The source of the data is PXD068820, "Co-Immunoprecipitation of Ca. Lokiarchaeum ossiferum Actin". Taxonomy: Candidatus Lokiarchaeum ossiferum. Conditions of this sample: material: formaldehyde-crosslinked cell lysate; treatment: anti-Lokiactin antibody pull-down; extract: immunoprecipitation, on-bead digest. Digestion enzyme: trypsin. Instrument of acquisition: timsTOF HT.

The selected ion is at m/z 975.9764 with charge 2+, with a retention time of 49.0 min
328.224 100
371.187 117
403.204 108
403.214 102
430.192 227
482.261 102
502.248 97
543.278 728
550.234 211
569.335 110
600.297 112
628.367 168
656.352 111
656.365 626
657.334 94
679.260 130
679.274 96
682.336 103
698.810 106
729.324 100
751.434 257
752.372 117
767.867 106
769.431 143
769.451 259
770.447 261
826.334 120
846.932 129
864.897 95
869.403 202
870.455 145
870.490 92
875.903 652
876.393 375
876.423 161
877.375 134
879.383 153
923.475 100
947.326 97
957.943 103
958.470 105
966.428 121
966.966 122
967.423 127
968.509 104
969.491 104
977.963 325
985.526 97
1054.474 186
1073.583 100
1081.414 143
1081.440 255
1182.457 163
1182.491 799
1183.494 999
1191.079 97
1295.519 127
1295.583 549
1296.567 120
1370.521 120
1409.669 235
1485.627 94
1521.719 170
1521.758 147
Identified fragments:
y4	550.234
y5	679.274
y7	879.383
y8	966.428
y9	1081.440
y10	1182.491
y11	1295.583
y13	1521.758
b5	430.192
b6	543.278
b7	656.365
b8	769.451
b9	870.490
b10	985.526
y13-H2O++	752.372
b8-H2O	751.434
a7	628.367
precursor-H2O++	966.966
LIT internal	328.224
y8 M+1	967.423
y10 M+1	1183.494
Ranked matches:
- GSDAVLLITDSSLENC(+57.02)EK, confident
PTMs: carbamidomethylation on C16
Bonds covered: 9 of 17
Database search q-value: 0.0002
Observed mass: 1949.938 Da
Residues the ladder does not order: G1-V5, S12-L13, N15-K18